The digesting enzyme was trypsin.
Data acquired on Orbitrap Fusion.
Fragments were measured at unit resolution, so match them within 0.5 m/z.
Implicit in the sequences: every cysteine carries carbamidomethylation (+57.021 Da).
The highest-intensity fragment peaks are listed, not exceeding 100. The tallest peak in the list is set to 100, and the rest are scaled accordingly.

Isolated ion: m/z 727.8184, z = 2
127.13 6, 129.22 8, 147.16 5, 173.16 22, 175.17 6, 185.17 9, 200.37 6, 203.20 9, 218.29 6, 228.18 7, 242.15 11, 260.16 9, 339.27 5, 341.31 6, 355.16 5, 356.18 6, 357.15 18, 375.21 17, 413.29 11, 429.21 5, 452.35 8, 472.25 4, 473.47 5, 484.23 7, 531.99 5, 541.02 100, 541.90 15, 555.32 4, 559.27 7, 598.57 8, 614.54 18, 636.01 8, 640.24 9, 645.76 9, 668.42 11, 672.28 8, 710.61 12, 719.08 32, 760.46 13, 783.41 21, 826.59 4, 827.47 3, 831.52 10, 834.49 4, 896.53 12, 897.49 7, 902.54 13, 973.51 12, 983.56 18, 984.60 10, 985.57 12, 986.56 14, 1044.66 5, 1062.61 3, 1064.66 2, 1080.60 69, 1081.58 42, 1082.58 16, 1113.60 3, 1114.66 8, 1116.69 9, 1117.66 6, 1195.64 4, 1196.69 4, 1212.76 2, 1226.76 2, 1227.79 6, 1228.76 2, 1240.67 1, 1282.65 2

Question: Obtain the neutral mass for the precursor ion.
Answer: 1453.622 Da, obtained as 2 × (m/z − 1.00728).

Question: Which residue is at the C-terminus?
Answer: K = lysine.

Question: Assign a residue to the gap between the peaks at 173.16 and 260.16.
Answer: The observed gap, 87.00, agrees with the residue mass of serine (S), 87.03.

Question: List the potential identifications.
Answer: GDSDPSLDSEYAAK 99%

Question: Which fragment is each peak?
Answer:
mz,ion
147.16,y1
218.29,y2
452.35,y4
668.42,y6
783.41,y7
896.53,y8
983.56,y9
1080.60,y10
541.02,y10(2+)
1195.64,y11
598.57,y11(2+)
1282.65,y12
173.16,b2
260.16,b3
375.21,b4
472.25,b5
559.27,b6
672.28,b7
129.22,y1-18
1062.61,y10-18
242.15,b3-18
357.15,b4-18
719.08,parent-18(2+)
897.49,y8 M+1
984.60,y9 M+1
1081.58,y10 M+1

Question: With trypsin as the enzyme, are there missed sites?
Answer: Zero missed sites.